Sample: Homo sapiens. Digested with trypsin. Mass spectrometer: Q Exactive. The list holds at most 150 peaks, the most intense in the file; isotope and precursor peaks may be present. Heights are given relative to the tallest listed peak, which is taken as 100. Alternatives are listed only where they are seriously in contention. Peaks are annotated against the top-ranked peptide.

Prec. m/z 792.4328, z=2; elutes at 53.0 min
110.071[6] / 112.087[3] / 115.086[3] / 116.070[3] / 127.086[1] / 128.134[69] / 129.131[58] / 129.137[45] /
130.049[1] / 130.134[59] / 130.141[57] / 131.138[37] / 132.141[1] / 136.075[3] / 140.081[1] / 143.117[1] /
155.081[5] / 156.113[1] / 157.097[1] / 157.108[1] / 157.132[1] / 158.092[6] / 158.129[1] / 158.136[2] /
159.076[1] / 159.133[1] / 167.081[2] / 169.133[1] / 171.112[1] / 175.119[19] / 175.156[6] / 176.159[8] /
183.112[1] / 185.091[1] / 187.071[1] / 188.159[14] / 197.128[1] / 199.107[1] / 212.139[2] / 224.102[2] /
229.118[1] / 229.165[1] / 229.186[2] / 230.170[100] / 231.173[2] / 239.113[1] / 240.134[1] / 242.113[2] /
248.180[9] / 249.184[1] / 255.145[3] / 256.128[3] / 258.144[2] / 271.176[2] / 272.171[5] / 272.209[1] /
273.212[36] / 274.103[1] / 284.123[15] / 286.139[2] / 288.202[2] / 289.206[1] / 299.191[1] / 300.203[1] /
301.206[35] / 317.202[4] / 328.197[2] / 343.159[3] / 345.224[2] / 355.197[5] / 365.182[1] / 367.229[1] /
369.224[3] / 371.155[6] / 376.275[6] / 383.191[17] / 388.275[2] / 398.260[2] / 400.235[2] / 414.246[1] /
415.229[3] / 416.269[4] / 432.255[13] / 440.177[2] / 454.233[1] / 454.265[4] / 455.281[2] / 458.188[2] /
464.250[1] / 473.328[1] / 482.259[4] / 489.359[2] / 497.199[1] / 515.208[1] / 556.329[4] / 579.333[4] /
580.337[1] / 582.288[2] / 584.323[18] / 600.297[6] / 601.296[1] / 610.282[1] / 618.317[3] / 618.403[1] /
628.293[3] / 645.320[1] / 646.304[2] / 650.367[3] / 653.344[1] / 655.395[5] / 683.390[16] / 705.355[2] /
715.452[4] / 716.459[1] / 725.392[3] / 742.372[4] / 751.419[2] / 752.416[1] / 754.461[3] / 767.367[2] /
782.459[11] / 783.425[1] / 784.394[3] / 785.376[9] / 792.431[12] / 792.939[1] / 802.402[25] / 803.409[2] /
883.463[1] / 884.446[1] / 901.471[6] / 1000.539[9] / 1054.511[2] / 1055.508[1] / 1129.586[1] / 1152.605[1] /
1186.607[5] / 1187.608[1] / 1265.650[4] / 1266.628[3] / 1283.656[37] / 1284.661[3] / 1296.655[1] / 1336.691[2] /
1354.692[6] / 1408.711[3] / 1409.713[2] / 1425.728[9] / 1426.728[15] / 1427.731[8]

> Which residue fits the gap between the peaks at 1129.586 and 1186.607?
The difference is 57.021, which corresponds to glycine (G), residue mass 57.021.

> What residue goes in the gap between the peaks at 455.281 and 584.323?
They sit 129.042 apart, and that matches glutamate (E) (residue mass 129.043).

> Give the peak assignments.
175.12 is y1 +R; 288.20 is y2 +L; 345.22 is y3 +G; 432.26 is y4 +S; 618.32 is y6 +GE; 705.36 is y7 +S; 802.40 is y8 +P; 901.47 is y9 +V; 1000.54 is y10 +V; 1129.59 is y11 +E; 1186.61 is y12 +G; 1283.66 is y13 +P; 301.21 is b1 +[TMT6plex]-A; 398.26 is b2 +P; 455.28 is b3 +G; 584.32 is b4 +E; 683.39 is b5 +V; 782.46 is b6 +V; 1152.61 is b10; 1296.66 is b12 +SG; 157.11 is y1-18; 158.09 is y1-17; 271.18 is y2-17; 328.20 is y3-17; 414.25 is y4-18; 415.23 is y4-17; 784.39 is y8-18; 785.38 is y8-17; 883.46 is y9-18; 884.45 is y9-17; 1265.65 is y13-18; 1266.63 is y13-17; 273.21 is a1; 556.33 is a4; 655.40 is a5; 754.46 is a6; 783.43 is precursor-18(2+); 792.43 is precursor(2+); 127.09 is internal PG-28; 143.12 is internal GL-28; 155.08 is internal PG; 157.10 is internal PS-28; 159.08 is internal GE-28; 167.08 is internal PS-18; 169.13 is internal VP-28; 171.11 is internal GL; 185.09 is internal PS; 187.07 is internal GE; 197.13 is internal VP; 224.10 is internal PSG-18; 229.12 is internal EV; 240.13 is internal SGL-18; 242.11 is internal PSG; 258.14 is internal SGL; 274.10 is internal SGE; 284.12 is internal PGE; 286.14 is internal GEV; 371.16 is internal PSGE; 383.19 is internal PGEV; 458.19 is internal PSGES; 482.26 is internal PGEVV; 515.21 is internal PSGESG; 112.09 is Imm-R-17; 230.17 is tag ion; 128.13 is reporter; 129.13 is reporter; 129.14 is reporter; 130.13 is reporter; 130.14 is reporter; 131.14 is reporter; 132.14 is reporter iso1; 231.17 is tag ion iso1; 792.94 is precursor(2+) iso1; 803.41 is y8 iso1; 1187.61 is y12 iso1; 1284.66 is y13 iso1

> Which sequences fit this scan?
[TMT6plex]-APGEVVPSGESGLR (very high, 99%)

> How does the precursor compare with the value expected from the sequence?
m/z calculated: 792.4332. Resulting error: -0.5 ppm.

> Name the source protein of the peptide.
Transmembrane protein 40 (TMEM40, Q8WWA1), residues 120 to 133.

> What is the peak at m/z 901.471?
At m/z 901.471: y9, corresponding to the last 9 residues (VPSGESGLR), charge 1+.

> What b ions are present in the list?
b1, b2, b3, b4, b5, b6, b10 and b12.